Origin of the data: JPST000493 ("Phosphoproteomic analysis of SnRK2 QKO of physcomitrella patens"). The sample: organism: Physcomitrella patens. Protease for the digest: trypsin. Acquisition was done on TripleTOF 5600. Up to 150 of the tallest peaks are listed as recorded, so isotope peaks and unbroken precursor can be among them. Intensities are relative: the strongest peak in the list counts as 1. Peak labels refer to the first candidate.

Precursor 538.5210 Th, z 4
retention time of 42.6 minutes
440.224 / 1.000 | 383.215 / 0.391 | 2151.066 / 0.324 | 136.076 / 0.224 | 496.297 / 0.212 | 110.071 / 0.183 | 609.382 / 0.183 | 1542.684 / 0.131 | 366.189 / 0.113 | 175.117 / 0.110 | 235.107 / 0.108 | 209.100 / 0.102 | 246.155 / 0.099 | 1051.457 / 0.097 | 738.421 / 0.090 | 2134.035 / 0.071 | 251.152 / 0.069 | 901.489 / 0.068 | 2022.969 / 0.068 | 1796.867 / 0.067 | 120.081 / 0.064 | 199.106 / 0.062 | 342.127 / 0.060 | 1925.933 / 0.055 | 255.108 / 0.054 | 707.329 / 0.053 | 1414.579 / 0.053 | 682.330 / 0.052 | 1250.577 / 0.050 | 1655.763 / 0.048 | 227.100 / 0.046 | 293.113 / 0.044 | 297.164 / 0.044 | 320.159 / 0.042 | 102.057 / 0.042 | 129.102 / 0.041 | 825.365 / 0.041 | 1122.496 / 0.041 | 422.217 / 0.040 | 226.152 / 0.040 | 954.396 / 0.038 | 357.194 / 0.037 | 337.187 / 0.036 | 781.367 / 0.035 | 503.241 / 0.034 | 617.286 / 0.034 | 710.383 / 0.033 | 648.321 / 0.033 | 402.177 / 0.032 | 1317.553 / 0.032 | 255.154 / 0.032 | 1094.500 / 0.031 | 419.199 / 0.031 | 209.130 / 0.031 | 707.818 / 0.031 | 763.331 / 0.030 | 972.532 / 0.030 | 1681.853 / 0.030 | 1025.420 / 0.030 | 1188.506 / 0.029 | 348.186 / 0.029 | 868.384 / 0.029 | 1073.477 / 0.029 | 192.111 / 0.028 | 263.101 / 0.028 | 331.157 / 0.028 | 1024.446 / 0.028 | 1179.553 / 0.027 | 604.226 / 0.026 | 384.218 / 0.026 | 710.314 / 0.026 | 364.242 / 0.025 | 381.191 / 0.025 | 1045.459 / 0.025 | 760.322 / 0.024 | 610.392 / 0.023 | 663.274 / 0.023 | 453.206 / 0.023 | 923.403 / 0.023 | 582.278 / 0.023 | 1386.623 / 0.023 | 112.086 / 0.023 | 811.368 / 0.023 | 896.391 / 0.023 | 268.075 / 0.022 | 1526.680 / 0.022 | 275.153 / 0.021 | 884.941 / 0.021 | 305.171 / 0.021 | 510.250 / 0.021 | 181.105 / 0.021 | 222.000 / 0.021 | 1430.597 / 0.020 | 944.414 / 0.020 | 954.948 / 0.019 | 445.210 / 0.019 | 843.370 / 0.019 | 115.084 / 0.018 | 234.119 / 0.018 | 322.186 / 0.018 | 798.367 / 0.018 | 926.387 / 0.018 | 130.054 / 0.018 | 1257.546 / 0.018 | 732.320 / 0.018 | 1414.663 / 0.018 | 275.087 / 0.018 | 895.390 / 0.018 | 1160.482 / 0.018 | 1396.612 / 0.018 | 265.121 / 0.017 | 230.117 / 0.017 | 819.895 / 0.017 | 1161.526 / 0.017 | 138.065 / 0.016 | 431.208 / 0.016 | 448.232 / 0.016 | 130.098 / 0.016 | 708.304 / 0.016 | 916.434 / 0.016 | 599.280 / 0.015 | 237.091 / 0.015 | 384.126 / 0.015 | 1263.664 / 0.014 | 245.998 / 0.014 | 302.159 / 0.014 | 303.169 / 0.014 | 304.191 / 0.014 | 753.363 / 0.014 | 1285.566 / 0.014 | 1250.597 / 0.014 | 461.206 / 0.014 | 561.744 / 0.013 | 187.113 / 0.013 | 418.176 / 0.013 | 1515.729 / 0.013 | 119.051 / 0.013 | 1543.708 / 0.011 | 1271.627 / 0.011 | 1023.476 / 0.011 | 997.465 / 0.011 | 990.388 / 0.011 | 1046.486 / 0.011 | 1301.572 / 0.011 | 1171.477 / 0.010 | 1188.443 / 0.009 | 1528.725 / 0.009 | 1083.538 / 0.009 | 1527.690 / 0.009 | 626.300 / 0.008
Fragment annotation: [(175.117, "y1"), (246.155, "y2"), (383.215, "y3"), (192.111, "y3++"), (496.297, "y4"), (609.382, "y5"), (738.421, "y6"), (901.489, "y7"), (972.532, "y8"), (1263.664, "y10"), (710.383, "y11++"), (1681.853, "y13"), (1796.867, "y14"), (1925.933, "y15"), (2022.969, "y16"), (226.152, "b2"), (617.286, "b5"), (732.320, "b6"), (1179.553, "b9"), (1250.577, "b10"), (707.329, "b11++"), (1542.684, "b12"), (1655.763, "b13"), (884.941, "b14++"), (366.189, "y3-NH3"), (1083.538, "y9-NH3"), (954.948, "y15-NH3++"), (209.130, "b2-NH3"), (337.187, "b3-H2O"), (453.206, "b4-NH3"), (227.100, "b4-NH3++"), (599.280, "b5-H2O"), (1161.526, "b9-H2O"), (1396.612, "b11-NH3"), (763.331, "b12-NH3++"), (2151.066, "prec"), (235.107, "internal-AY"), (251.152, "internal-IH"), (263.101, "internal-DF"), (293.113, "internal-YE"), (322.186, "internal-IHA"), (342.127, "internal-PED"), (448.232, "internal-RYQ"), (604.226, "internal-PEDFD"), (760.322, "internal-PEDFDR"), (110.071, "immonium H"), (112.086, "immonium R-NH3"), (120.081, "immonium F"), (136.076, "immonium Y"), (384.218, "y3 M+1")]
Peptide call: KPEDFDRYQAYELIHAR
Confidence: 99%
Alternative assignments: none found
Formula: C97H143N27O29
Precursor error: +0.2 ppm
Precursor neutral mass: 2150.055 Da